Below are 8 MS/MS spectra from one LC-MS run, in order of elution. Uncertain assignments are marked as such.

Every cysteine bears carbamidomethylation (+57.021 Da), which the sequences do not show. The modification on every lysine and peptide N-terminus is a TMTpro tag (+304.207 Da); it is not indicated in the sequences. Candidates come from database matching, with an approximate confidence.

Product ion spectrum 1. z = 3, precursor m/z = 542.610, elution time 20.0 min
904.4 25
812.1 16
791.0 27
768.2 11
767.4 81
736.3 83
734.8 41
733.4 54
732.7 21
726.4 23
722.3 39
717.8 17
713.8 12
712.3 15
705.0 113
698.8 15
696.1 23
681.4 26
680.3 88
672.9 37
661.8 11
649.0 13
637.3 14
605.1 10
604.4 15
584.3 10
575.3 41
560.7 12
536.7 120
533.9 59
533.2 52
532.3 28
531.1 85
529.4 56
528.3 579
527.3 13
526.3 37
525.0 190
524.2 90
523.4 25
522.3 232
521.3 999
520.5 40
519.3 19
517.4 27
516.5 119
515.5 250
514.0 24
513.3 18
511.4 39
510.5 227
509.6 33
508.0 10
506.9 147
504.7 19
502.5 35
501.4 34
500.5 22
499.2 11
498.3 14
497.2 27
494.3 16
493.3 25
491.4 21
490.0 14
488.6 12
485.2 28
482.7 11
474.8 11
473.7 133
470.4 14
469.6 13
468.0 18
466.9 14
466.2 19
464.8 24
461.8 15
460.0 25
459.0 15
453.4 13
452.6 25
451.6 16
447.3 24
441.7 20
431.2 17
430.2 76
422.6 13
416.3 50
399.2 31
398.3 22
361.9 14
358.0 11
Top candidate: AAQM[+15.9949]HSGYQ[+0.9840]RR [0.35]; or AAQM[+15.9949]HSGYQR[+0.9840]R [0.25]
Measured neutral mass: 1624.808 Da
Annotated peaks for the first candidate: 447.3 b2+, 473.7 b6++, 526.3 y8++, 536.7 p-H2O+++, 680.3 y5+, 681.4 y5+ isotope, 722.3 b4+, 767.4 y6+, 768.2 y6+ isotope, 904.4 y7+

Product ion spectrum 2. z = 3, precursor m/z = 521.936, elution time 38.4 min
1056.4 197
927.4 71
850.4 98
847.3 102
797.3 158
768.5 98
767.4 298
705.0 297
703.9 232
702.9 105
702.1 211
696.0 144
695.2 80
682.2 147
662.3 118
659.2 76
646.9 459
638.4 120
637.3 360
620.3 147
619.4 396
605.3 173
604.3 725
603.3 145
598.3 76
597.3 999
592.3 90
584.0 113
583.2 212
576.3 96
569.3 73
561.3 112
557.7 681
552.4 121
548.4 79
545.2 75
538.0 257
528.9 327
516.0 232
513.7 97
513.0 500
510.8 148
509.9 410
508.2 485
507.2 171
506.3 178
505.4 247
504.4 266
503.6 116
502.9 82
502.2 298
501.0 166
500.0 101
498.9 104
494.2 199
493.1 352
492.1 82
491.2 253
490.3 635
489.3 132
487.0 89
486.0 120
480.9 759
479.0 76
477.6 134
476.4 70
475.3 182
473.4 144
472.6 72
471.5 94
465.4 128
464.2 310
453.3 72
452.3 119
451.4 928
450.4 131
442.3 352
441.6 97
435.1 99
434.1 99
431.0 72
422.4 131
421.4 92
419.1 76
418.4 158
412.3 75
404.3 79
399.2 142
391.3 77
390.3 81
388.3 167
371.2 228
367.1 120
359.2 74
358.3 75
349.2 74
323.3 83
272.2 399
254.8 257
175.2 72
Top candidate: IGEYCEHVPR [0.99]
PTMs: only the fixed ones; Monoisotopic mass: 1562.7836 Da; Bonds covered: 8 of 9; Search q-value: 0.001; Measured neutral mass: 1562.786 Da
Annotated peaks: 175.2 y1+, 254.8 y4++, 272.2 y2+, 371.2 y3+, 390.3 a1+ or y6-H2O++, 399.2 y6++, 464.2 b5++, 475.3 b2+, 476.4 b2+ isotope, 480.9 y7++, 490.3 y4-H2O+, 508.2 y4+, 516.0 p-H2O+++, 528.9 b6++, 545.2 y8++, 576.3 a3+, 597.3 b7++, 604.3 b3+, 605.3 b3+ isotope, 637.3 y5+, 638.4 y5+ isotope, 646.9 b8++, 767.4 b4+, 768.5 b4+ isotope, 797.3 y6+, 927.4 b5+, 1056.4 b6+

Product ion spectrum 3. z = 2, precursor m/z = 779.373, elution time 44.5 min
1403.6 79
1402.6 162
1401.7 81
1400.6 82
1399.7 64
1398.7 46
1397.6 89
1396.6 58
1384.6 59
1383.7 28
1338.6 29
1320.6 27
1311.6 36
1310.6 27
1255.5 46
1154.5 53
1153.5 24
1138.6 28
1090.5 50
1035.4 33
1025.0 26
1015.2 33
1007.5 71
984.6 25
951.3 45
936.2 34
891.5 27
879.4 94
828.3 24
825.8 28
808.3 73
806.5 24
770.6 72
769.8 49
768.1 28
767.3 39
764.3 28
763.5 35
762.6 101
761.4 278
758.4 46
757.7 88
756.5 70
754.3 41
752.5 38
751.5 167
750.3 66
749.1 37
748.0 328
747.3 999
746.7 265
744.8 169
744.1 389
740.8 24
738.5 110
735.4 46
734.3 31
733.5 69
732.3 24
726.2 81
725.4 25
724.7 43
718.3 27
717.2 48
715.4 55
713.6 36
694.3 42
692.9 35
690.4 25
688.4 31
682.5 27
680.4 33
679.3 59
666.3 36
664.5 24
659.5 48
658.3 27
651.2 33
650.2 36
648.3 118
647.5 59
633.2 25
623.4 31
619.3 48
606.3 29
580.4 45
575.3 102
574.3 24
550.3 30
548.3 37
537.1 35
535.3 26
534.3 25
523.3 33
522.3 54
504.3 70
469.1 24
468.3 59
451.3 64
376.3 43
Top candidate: CTLEAGAM[+15.9949]TFH [0.85]
PTMs: oxidation on M8; Monoisotopic mass: 1556.7288 Da; Bonds covered: 5 of 10; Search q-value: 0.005; Measured neutral mass: 1556.731 Da
Annotated peaks: 548.3 b2-H2O+, 732.3 y7-H2O+, 750.3 y7+, 808.3 b4+, 879.4 b5+ or y8+, 1007.5 b7+, 1154.5 b8+, 1255.5 b9+, 1384.6 b10-H2O+, 1402.6 b10+, 1403.6 b10+ isotope

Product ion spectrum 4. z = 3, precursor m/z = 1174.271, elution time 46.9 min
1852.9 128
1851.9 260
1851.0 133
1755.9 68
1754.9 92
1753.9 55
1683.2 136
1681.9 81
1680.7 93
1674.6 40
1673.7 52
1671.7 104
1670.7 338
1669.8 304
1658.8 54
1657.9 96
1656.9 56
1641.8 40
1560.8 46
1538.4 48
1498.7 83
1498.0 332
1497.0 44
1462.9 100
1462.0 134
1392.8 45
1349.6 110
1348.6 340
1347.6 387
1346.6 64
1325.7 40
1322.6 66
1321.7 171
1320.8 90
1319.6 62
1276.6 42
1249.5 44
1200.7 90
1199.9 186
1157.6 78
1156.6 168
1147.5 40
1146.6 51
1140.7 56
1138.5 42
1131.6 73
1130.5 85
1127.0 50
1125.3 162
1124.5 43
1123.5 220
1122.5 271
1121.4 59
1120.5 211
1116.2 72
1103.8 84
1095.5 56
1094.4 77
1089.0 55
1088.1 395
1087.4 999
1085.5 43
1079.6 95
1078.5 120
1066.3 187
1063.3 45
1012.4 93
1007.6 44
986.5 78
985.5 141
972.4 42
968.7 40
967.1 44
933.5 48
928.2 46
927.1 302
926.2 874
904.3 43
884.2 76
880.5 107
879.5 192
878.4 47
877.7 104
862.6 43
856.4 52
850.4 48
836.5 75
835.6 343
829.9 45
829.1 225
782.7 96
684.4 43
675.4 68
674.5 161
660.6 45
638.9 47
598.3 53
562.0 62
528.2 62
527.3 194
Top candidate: YSEATEHPGAPPQPPPPQQQAQPALAPPSAR via the M+1 peak [0.70]; or YSEATEHPGAPPQPPPPQQQ[+0.9840]AQPALAPPSAR [0.10]
Measured neutral mass: 3519.791 Da (M+1 peak)
Annotated peaks for the first candidate: 527.3 y5+ or a2+, 598.3 y6+, 638.9 b9++, 674.5 b10++, 684.4 b3+, 829.1 y16++, 835.6 b13++, 856.4 b5+, 877.7 y17++, 879.5 y9+, 880.5 y9+ isotope, 926.2 y18++, 985.5 b6+, 986.5 b6+ isotope, 1007.6 y10+, 1078.5 y11+, 1079.6 y11+ isotope, 1087.4 y21++, 1122.5 b7+, 1123.5 b7+ isotope, 1199.9 y24++, 1276.6 b9+, 1319.6 a10+, 1347.6 b10+, 1348.6 b10+ isotope, 1462.0 b25++, 1641.8 a13+, 1656.9 y16+, 1669.8 b13+, 1670.7 b13+ isotope, 1753.9 y17+, 1851.0 y18+

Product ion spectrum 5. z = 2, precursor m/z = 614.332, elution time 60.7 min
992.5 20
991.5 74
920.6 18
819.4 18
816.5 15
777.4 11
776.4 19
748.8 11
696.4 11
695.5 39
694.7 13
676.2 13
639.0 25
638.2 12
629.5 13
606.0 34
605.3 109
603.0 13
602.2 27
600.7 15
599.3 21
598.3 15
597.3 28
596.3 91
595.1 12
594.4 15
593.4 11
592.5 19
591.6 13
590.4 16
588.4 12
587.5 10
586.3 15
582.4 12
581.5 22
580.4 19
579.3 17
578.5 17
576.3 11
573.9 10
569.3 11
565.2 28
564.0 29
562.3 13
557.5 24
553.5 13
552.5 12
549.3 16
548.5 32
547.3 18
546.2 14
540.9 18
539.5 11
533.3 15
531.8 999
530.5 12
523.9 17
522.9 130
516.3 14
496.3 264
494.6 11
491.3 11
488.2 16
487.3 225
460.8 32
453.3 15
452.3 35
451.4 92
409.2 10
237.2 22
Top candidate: ELSANTAAF [0.85]
PTMs: only the fixed ones; Monoisotopic mass: 1226.6468 Da; Bonds covered: 1 of 8; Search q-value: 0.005; Measured neutral mass: 1226.649 Da
Annotated peaks: 237.2 y2+, 605.3 p-H2O++, 991.5 b7+, 992.5 b7+ isotope

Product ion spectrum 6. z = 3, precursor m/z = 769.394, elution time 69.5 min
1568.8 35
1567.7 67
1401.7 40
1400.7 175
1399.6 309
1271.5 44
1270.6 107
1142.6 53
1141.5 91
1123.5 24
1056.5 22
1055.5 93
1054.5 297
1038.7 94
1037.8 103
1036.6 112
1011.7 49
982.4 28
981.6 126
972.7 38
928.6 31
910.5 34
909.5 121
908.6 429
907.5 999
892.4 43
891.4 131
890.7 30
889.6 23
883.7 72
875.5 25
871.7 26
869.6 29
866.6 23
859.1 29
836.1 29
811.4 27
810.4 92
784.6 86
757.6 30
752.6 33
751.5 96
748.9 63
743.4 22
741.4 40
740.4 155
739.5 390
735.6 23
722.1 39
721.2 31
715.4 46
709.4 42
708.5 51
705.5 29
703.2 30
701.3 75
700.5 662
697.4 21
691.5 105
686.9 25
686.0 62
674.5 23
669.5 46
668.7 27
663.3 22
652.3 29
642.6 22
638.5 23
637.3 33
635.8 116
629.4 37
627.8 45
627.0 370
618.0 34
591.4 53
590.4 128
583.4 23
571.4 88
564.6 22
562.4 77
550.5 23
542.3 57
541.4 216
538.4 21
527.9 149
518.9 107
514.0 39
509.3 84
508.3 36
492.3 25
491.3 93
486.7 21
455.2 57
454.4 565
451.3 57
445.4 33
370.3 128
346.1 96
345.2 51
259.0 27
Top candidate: WVN[+0.9840]GEYSEEPAPTPVLGR [0.95]
PTMs: deamidation on N3; Monoisotopic mass: 2305.1551 Da; Bonds covered: 12 of 17; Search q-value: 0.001; Measured neutral mass: 2305.160 Da
Annotated peaks: 345.2 y3+, 370.3 y7++, 454.4 y9++, 491.3 b1+, 492.3 b1+ isotope, 518.9 y10++, 527.9 b6++, 541.4 y5+, 542.3 y5+ isotope, 562.4 a2+, 571.4 b7++, 583.4 y11++, 590.4 b2+, 591.4 b2+ isotope, 627.0 y12++, 635.8 b8++, 691.5 b9-H2O++, 700.5 b9++, 705.5 b3+, 708.5 y13++, 739.5 y7+, 740.4 y7+ isotope, 748.9 b10++, 784.6 b11++, 810.4 y8+, 811.4 y8+ isotope, 859.1 y16++, 891.4 b5+, 892.4 b5+ isotope, 907.5 y9+, 981.6 b15++, 1036.6 y10+, 1054.5 b6+, 1055.5 b6+ isotope, 1123.5 b7-H2O+, 1141.5 b7+, 1142.6 b7+ isotope, 1270.6 b8+, 1271.5 b8+ isotope, 1399.6 b9+, 1400.7 b9+ isotope, 1567.7 b11+, 1568.8 b11+ isotope

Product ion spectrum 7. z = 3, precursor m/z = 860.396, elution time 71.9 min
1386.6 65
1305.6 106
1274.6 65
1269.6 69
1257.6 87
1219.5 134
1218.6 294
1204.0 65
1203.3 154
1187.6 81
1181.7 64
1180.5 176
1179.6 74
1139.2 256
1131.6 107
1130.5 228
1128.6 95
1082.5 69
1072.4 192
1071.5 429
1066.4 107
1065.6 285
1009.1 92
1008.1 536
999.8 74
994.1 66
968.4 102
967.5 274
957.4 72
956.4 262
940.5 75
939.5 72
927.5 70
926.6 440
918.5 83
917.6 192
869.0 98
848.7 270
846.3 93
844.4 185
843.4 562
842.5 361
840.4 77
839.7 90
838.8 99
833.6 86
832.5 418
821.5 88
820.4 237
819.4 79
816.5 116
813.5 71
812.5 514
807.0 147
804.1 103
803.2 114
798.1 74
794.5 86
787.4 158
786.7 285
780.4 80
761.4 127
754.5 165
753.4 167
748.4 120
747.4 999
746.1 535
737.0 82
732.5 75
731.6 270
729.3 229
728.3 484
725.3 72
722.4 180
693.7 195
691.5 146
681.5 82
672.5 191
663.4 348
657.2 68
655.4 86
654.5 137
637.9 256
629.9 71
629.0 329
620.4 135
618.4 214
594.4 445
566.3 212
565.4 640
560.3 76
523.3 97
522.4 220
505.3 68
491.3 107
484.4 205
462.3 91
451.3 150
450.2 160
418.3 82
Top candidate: R[+0.9840]SAAEM[+15.9949]YGSSFDLDYDFQR [0.90]
PTMs: citrullination on R1 and oxidation on M6; Monoisotopic mass: 2578.1607 Da; Bonds covered: 17 of 18; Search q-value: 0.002; Measured neutral mass: 2578.166 Da
Annotated peaks: 450.2 y3+, 462.3 b1+, 484.4 b6++, 565.4 y4+, 566.3 y4+ isotope, 594.4 b8++, 620.4 b3+, 629.0 b9-H2O++, 637.9 b9++, 663.4 a4+, 681.5 b10++, 691.5 b4+, 725.3 y12++, 728.3 y5+, 729.3 y5+ isotope, 746.1 b11-H2O++, 807.0 y13++, 812.5 b12++, 820.4 b5+, 821.5 b5+ isotope, 843.4 y6+, 844.4 y6+ isotope, 869.0 b13++, 917.6 b14-H2O++, 926.6 b14++, 956.4 y7+, 957.4 y7+ isotope, 967.5 b6+, 968.4 b6+ isotope, 1008.1 b15++, 1065.6 b16++, 1071.5 y8+, 1072.4 y8+ isotope, 1130.5 b7+, 1131.6 b7+ isotope, 1139.2 b17++, 1187.6 b8+, 1203.3 b18++, 1218.6 y9+, 1219.5 y9+ isotope, 1274.6 b9+, 1305.6 y10+

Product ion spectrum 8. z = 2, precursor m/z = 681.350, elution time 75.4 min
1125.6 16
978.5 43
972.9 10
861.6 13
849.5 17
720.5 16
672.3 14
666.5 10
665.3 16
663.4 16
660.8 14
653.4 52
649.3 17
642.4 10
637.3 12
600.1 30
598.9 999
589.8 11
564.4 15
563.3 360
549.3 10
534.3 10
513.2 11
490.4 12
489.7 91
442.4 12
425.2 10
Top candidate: TATAAEEFAF [0.90]
PTMs: only the fixed ones; Monoisotopic mass: 1360.6835 Da; Bonds covered: 4 of 9; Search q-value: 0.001; Measured neutral mass: 1360.685 Da
Annotated peaks: 720.5 b5+, 849.5 b6+, 978.5 b7+, 1125.6 b8+

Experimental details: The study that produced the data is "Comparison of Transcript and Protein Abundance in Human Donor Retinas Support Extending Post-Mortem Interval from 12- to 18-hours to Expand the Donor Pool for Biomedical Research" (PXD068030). organism=Homo sapiens. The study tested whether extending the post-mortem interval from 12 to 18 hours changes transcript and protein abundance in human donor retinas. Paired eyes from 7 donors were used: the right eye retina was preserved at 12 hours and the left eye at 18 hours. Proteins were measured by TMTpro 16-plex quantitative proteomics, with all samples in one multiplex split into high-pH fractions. Retina punches were lysed in SDS/TEAB by bead beating and sonication, then S-Trap trypsin digested and TMTpro 16-plex labelled. The mixture was split into 20 online high-pH fractions, then run on low-pH 140-min RP LC on an Orbitrap Eclipse with SPS-MS3. Conditions of this sample: material: retina (macular punch inferior to fovea); mixed in multiplex: post-mortem interval 12 h and 18 h, 7 donors; fraction: high pH fraction 20% acetonitrile. Digestion of the proteins employed trypsin. Fragmentation by CID; spectra measured on Orbitrap Eclipse. Fragment masses are of low resolution, good to about 0.5 m/z.